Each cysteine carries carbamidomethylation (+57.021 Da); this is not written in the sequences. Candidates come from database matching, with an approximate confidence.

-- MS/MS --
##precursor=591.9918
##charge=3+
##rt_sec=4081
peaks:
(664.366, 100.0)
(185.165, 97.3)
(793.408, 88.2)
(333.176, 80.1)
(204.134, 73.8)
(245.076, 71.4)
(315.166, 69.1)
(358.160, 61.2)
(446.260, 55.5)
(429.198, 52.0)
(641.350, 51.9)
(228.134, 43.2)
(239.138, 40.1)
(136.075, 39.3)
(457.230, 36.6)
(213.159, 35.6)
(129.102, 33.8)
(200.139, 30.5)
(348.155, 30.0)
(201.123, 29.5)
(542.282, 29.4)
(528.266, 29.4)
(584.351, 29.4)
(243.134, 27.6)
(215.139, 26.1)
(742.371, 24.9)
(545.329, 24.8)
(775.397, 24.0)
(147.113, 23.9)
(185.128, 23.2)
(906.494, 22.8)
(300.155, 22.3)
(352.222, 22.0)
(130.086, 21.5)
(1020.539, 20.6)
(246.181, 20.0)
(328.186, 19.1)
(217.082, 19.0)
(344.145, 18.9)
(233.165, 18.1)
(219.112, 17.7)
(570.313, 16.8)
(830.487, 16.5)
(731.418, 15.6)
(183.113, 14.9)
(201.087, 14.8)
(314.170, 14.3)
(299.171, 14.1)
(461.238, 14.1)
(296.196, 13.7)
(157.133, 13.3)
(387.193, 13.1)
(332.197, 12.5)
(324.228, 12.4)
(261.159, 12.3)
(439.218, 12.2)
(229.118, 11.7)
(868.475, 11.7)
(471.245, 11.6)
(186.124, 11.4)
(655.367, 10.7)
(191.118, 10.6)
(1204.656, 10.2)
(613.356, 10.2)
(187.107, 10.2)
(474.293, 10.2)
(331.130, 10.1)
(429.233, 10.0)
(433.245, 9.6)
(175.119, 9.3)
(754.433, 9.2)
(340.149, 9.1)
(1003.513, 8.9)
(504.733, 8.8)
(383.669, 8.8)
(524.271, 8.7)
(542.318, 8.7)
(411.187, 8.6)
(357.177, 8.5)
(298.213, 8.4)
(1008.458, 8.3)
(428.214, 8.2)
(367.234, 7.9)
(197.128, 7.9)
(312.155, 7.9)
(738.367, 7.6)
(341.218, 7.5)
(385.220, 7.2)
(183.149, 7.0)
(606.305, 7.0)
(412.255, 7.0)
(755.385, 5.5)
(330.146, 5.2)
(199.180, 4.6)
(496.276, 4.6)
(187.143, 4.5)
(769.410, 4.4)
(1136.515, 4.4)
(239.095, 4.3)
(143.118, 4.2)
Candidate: LVDEIALNIEAFIEGK
Posterior probability: 0.99
Next best: n/a
Mods: none
Molecular formula: C81H132N18O26
Bonds covered: 13 of 15
From protein: D-isomer specific 2-hydroxyacid dehydrogenase NAD-binding protein (Cthe_0276, A3DC36)
Protein positions: 298-313
Neutral mass: 1772.954 Da
Residues whose order the peaks leave open: L1-V2, A11-F12
Identified fragments: 147.113 y1, 204.134 y2, 333.176 y3, 446.260 y4, 664.366 y6, 793.408 y7, 906.494 y8, 1020.539 y9, 1204.656 y11, 213.159 b2, 328.186 b3, 457.230 b4, 570.313 b5, 641.350 b6, 754.433 b7, 868.475 b8, 129.102 y1-H2O, 130.086 y1-NH3, 186.124 y2-H2O, 187.107 y2-NH3, 315.166 y3-H2O, 429.233 y4-NH3, 775.397 y7-H2O, 1003.513 y9-NH3, 439.218 b4-H2O, 185.165 a2, 542.318 a5, 613.356 a6, 157.133 internal IA-CO, 185.128 internal IA, 191.118 internal AF-CO, 200.139 internal LN-CO, 201.087 internal EA, 215.139 internal EI-CO, 217.082 internal DE-CO, 219.112 internal AF, 228.134 internal LN, 233.165 internal FI-CO, 243.134 internal EI, 245.076 internal DE, 261.159 internal FI, 298.213 internal IAL, 299.171 internal ALN, 300.155 internal IEG, 314.170 internal EIA, 330.146 internal EAF-H2O, 332.197 internal AFI, 340.149 internal DEI-H2O, 341.218 internal LNI, 344.145 internal VDE, 348.155 internal EAF, 357.177 internal NIE, 358.160 internal DEI, 412.255 internal IALN, 428.214 internal NIEA, 429.198 internal DEIA, 461.238 internal IEAF

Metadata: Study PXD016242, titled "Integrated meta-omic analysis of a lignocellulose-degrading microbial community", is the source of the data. Conditions of this sample: organism: SEM1b microbial consortium (Ruminiclostridium thermocellum, Coprothermobacter proteolyticus, Methanothermobacter thermautotrophicus and others); material: cells from culture; medium: spruce cellulose medium; time: 13 h. The proteins had been digested by trypsin. The peptide ions were fragmented by HCD; the mass spectrometer was Q Exactive.